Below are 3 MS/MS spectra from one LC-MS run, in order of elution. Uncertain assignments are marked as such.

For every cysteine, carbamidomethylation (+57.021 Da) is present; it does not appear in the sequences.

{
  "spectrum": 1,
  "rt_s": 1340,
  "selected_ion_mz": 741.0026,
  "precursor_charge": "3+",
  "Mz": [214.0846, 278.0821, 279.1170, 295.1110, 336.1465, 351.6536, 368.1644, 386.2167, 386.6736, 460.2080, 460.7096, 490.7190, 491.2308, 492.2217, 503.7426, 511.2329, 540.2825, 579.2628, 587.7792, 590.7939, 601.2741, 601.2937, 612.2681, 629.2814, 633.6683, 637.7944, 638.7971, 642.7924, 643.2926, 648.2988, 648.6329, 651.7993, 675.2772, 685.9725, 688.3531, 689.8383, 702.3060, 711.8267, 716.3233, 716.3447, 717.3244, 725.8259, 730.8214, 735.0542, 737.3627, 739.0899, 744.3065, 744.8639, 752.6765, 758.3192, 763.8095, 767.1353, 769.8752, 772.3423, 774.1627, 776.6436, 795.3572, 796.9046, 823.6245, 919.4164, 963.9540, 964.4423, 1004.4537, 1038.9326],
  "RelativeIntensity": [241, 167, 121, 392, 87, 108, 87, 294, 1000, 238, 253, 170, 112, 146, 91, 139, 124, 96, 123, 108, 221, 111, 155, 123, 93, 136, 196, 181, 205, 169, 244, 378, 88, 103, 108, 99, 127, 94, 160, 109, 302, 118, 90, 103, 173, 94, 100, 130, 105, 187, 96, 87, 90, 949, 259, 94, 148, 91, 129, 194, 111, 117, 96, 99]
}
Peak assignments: none
Putative peptide: none found

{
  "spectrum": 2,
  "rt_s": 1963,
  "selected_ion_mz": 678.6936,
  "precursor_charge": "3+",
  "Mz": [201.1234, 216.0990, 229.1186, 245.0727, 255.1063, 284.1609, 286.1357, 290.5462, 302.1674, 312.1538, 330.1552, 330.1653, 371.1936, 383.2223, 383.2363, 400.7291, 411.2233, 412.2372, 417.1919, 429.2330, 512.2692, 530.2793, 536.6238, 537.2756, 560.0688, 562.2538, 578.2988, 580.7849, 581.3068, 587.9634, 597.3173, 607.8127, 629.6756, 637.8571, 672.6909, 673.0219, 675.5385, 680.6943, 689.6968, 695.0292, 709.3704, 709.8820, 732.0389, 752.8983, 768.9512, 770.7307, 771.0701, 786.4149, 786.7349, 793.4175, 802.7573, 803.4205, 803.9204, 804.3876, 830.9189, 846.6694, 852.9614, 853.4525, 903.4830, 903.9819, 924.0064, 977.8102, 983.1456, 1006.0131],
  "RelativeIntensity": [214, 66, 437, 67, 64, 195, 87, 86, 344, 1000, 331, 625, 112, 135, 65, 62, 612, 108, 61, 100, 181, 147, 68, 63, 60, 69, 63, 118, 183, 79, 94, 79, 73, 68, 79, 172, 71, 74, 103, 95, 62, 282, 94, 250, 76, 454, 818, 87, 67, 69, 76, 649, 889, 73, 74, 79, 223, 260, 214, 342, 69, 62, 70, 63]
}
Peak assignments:
m/z 581.3068: y9++
m/z 637.8571: y10++ +L
m/z 709.3704: y11++ +E(me)
m/z 752.8983: y12++ +S
m/z 803.4205: y13++ +T
m/z 852.9614: y14++ +V
m/z 903.4830: y15++ +T
m/z 229.1186: b2 +DI
m/z 330.1653: b3 +T
m/z 429.2330: b4 +V
m/z 530.2793: b5 +T
m/z 312.1538: b3-H2O
m/z 411.2233: b4-H2O
m/z 512.2692: b5-H2O
m/z 201.1234: a2
m/z 302.1674: a3
m/z 672.6909: p-H2O+++
m/z 673.0219: p-NH3+++
m/z 803.9204: y13++ isotope
m/z 903.9819: y15++ isotope
Putative peptide: DITVTSE(me)LSTTQRLWNR 40%

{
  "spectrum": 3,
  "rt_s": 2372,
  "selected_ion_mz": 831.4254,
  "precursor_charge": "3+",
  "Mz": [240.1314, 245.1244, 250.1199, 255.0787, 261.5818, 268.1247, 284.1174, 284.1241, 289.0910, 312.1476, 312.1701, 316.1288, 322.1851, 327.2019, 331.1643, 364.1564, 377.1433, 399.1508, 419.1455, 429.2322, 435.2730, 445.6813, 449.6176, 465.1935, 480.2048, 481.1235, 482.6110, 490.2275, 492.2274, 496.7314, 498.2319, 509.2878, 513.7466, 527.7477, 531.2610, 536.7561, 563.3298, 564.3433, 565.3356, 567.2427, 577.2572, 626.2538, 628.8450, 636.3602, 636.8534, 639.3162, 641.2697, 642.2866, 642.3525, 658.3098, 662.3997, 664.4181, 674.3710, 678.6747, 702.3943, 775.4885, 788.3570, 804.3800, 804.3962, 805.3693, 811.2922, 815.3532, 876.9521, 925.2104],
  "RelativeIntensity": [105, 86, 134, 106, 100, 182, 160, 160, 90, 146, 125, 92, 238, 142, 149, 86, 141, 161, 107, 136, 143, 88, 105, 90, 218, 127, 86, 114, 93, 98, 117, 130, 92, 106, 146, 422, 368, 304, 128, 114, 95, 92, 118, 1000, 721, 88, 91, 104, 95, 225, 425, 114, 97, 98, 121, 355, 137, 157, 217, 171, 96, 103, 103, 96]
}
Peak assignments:
m/z 322.1851: y2 +FR
m/z 435.2730: y3 +I
m/z 563.3298: y4 +Q
m/z 662.3997: y5 +V
m/z 775.4885: y6 +I
m/z 636.3602: y11++
m/z 429.2322: b4
m/z 658.3098: b6 +ND
m/z 805.3693: b7 +F
m/z 641.2697: b6-NH3
m/z 788.3570: b7-NH3
m/z 284.1241: int(PEG)
m/z 327.2019: int(NVI)
m/z 377.1433: int(NDF)
Putative peptide: LSQ(deam)VNDFPSTMPEGNVIVQIFR 60% or LSQVNDFPSTMPEGNVIVQIFR isolated at M+1 20% or LSQVN(deam)DFPSTMPEGNVIVQIFR 10%

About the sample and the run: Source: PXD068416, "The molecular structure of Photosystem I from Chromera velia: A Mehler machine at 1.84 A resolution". Derived from Chromera velia. Cryo-EM structural study of Photosystem I from the alga Chromera velia, which binds superoxide dismutases as subunits. Mass spectrometry of excised gel spots was used to identify proteins and examine N-glycosylation, including PNGase F deglycosylation of PsaS1. Sample conditions: extract: in-gel tryptic digest. The enzyme used for digestion was trypsin. Acquired on timsTOF SCP.